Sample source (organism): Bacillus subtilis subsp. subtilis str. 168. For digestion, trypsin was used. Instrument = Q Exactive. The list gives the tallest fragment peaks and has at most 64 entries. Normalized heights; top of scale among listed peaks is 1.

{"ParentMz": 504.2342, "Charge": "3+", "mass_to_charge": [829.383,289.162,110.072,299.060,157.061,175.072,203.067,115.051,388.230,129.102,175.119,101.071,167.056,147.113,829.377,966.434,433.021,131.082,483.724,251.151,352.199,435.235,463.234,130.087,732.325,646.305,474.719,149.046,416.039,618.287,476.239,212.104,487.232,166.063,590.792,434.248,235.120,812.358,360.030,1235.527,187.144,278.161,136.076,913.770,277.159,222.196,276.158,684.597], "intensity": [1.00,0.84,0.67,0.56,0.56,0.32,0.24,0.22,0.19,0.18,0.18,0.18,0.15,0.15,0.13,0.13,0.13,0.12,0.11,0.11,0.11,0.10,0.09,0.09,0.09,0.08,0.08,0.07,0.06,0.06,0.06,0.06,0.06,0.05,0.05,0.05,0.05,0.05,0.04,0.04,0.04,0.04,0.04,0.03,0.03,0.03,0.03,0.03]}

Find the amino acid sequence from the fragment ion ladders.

For precursor m/z 504.2342 and charge 3+: neutral mass 1509.681 Da.

Starting from water plus a proton (19.018), the y series reads from the C-terminus:
y1 175.119: +156.101 = R
y2 289.162: +114.043 = N
y3 388.230: +99.068 = V
y5 618.287: +230.057 = a gap consistent with D + D
y6 732.325: +114.038 = N
y7 829.383: +97.058 = P
y8 966.434: +137.051 = H
From: last y ion; to: whole peptide (MH+); difference: 544.25 = an open gap

Result: (544.25 Da)HPN(230.057 Da)VNR, incomplete where a mass is shown.

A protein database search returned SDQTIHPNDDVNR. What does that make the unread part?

SDQTI accounts for the 544.25 gap (calc. 544.249).
DD accounts for the 230.057 gap (calc. 230.054).
Calculated mass 1509.681 Da; observed 1509.681 Da.

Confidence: 99%
What each peak is:
immonium Q	101.071
immonium H	110.072
a2	175.072
y1	175.119
b2	203.067
int PN	212.104
int HP	235.120
int IH	251.151
y2	289.162
int TIH	352.199
y3	388.230
y8-H2O++	474.719
y8++	483.724
y10++	590.792
y5	618.287
y11-NH3++	646.305
y6	732.325
y7-NH3	812.358
y7	829.383
y8	966.434